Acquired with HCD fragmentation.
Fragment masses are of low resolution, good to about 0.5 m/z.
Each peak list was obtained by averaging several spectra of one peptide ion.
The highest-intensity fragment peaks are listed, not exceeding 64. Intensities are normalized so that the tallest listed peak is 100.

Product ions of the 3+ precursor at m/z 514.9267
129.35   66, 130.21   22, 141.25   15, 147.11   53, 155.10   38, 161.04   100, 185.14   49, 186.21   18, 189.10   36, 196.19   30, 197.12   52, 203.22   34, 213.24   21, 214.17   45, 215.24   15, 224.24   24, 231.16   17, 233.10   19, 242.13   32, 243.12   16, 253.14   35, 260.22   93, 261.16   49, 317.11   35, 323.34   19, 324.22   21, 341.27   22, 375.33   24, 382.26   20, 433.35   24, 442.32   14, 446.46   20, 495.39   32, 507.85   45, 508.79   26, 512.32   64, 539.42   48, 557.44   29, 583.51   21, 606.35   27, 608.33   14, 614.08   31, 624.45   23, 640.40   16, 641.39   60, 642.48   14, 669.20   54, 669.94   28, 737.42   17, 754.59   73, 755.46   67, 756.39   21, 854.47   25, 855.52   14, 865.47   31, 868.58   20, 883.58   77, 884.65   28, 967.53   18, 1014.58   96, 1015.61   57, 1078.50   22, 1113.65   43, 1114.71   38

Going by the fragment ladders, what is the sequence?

The precursor sits at m/z 514.9267 with charge 3+, so the neutral mass is 1541.758 Da.

y series from the C-terminal end, starting value H2O + H+ (19.018):
y1 147.11: +128.09 = K/Q
y2 260.22: +113.11 = L/I
y3 375.33: +115.11 = D
y4 512.32: +136.99 = H
y5 641.39: +129.07 = E
y6 754.59: +113.20 = L/I
y7 883.58: +128.99 = E
y8 1014.58: +131.00 = M
y9 1113.65: +99.07 = V
The gap from the last y ion to the whole peptide (MH+) is 429.12, which corresponds to a stretch that the mass alone does not identify

The b-ion series, read from the N-terminus, with a start of 1.007 (one proton):
b2 189.10: +188.09 = a gap (could be G + M, or S + T, in either order)
b3 317.11: +128.01 = K/Q

The complement of y 1113.65 lies 113.01 from b 317.11: L/I

Sequence with mass gaps: (188.09 Da)(K/Q)LVMELEHDL(K/Q). Each L may be isoleucine.

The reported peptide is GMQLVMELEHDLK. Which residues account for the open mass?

188.09: GM, 188.062 by calculation
The whole peptide comes to 1541.758 Da, against 1541.758 measured.

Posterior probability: 99%
Identified fragments:
- 147.11: y1
- 161.04: a2
- 189.10: b2
- 260.22: y2
- 317.11: b3
- 375.33: y3
- 433.35: y7-H2O^2
- 442.32: y7^2
- 507.85: y8^2
- 512.32: y4
- 557.44: y9^2
- 614.08: y10^2
- 641.39: y5
- 737.42: y6-NH3
- 754.59: y6
- 883.58: y7
- 884.65: y7 iso1
- 1014.58: y8
- 1015.61: y8 iso1
- 1113.65: y9
- 1114.71: y9 iso1